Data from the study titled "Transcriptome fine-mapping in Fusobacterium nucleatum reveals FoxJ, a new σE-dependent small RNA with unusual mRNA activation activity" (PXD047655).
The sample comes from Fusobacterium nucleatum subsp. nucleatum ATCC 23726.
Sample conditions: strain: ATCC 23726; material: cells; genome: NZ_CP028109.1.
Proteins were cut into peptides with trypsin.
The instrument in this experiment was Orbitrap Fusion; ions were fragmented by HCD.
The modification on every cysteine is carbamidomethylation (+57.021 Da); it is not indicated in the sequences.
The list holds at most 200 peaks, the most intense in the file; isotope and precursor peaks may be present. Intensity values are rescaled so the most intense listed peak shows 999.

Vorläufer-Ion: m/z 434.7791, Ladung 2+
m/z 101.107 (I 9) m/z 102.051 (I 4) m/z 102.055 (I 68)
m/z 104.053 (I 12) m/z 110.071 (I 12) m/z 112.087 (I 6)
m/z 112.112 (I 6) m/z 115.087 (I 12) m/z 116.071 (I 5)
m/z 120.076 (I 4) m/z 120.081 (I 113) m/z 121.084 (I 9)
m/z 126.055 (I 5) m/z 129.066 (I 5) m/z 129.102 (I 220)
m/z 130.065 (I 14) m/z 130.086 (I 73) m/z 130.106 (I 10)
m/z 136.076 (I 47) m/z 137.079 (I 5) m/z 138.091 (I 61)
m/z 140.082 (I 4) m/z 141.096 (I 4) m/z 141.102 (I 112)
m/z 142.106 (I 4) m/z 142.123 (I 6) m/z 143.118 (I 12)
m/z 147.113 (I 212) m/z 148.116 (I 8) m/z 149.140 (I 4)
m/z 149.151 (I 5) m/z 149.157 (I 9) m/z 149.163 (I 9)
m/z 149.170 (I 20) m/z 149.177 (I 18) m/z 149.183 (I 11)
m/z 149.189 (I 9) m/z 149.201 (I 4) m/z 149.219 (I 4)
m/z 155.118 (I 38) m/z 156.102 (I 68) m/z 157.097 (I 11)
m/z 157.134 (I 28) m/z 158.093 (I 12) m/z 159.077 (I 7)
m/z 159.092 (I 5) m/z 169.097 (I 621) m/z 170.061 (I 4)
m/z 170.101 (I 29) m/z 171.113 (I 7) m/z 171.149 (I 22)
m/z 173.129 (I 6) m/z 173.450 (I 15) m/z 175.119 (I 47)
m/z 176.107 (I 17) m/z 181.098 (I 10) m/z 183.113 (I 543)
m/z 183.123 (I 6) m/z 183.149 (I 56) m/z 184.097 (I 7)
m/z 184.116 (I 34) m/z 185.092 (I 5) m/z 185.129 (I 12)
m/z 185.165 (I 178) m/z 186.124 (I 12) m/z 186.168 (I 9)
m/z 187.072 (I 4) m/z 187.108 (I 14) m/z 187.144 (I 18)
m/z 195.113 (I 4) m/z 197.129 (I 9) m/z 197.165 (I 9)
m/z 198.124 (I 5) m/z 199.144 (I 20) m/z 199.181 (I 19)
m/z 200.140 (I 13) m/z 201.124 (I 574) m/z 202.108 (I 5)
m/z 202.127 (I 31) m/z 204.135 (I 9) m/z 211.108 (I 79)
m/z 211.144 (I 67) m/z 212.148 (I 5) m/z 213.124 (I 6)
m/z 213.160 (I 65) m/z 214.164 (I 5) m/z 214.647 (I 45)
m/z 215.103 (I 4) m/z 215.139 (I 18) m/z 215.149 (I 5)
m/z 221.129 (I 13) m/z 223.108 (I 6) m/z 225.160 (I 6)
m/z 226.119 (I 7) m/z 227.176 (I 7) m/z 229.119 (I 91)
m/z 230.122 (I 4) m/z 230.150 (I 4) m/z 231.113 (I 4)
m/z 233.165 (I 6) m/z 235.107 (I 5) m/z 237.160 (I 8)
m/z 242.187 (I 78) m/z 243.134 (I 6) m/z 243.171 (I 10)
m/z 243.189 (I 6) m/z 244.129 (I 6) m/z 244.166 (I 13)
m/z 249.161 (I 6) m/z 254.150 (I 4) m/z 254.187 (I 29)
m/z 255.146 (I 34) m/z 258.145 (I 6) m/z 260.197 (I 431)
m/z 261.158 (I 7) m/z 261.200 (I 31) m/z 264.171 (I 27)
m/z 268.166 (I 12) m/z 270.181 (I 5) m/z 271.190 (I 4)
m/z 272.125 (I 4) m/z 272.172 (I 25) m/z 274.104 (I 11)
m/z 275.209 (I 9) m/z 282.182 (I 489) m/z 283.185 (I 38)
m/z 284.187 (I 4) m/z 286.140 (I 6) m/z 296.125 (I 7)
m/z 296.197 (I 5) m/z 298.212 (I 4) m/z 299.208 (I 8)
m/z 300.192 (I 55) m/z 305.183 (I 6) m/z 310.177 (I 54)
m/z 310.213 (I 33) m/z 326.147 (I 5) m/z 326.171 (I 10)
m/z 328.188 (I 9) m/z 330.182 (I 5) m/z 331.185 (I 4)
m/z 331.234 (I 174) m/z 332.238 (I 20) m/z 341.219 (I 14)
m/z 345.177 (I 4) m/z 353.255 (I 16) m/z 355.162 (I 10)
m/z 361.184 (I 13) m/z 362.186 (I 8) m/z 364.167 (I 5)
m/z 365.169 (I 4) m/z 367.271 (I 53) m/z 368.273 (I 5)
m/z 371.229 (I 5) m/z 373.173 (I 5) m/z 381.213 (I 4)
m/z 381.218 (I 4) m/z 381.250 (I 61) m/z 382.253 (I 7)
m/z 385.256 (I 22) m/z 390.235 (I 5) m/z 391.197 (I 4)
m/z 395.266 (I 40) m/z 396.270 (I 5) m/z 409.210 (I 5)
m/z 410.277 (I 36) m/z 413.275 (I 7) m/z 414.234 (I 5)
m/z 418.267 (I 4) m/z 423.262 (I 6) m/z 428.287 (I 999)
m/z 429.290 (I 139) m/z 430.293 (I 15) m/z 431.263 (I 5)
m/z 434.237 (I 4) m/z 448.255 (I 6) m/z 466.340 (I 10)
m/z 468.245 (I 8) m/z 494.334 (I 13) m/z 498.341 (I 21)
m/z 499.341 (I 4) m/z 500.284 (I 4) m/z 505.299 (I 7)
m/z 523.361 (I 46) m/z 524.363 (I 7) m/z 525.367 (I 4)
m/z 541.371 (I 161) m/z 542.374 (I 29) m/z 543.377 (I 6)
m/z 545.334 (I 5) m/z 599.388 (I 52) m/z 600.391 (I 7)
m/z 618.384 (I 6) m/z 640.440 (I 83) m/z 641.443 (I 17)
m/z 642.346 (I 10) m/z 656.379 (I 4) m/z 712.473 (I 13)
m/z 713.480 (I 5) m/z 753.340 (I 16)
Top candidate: EVVLPALK
Chance of being right: 99%
Alternatives: none close
Matched intensity: 72%
Protein match: Glutathione hydrolase proenzyme (ggt, D5REB7)
Position in protein: 143-150
Matched peaks: [(147.11, "y1"), (260.20, "y2"), (331.23, "y3"), (428.29, "y4"), (214.65, "y4(2+)"), (541.37, "y5"), (271.19, "y5(2+)"), (640.44, "y6"), (229.12, "b2"), (328.19, "b3"), (129.10, "y1-H2O"), (130.09, "y1-NH3"), (242.19, "y2-H2O"), (243.17, "y2-NH3"), (410.28, "y4-H2O"), (211.11, "b2-H2O"), (310.18, "b3-H2O"), (423.26, "b4-H2O"), (102.06, "a1"), (201.12, "a2"), (300.19, "a3"), (141.10, "internal PA-CO"), (157.13, "internal AL-CO"), (169.10, "internal PA"), (171.15, "internal VV-CO"), (183.15, "internal LP-CO"), (185.13, "internal AL"), (185.17, "internal VL-CO"), (199.14, "internal VV"), (211.14, "internal LP"), (213.16, "internal VL"), (282.18, "internal LPA"), (310.21, "internal VLP"), (381.25, "internal VLPA"), (395.27, "internal LPAL"), (101.11, "imm. K"), (130.11, "y1-H2O M+1"), (142.11, "internal PA-CO M+1"), (148.12, "y1 M+1"), (170.10, "internal PA M+1"), (186.17, "internal VL-CO M+1"), (202.13, "a2 M+1"), (212.15, "internal LP M+1"), (214.16, "internal VL M+1"), (215.15, "y4(2+) M+1"), (230.12, "b2 M+1"), (243.19, "y2-H2O M+1"), (261.20, "y2 M+1"), (283.19, "internal LPA M+1"), (284.19, "internal LPA M+2"), (332.24, "y3 M+1"), (382.25, "internal VLPA M+1"), (396.27, "internal LPAL M+1"), (429.29, "y4 M+1"), (430.29, "y4 M+2"), (542.37, "y5 M+1"), (543.38, "y5 M+2"), (641.44, "y6 M+1")]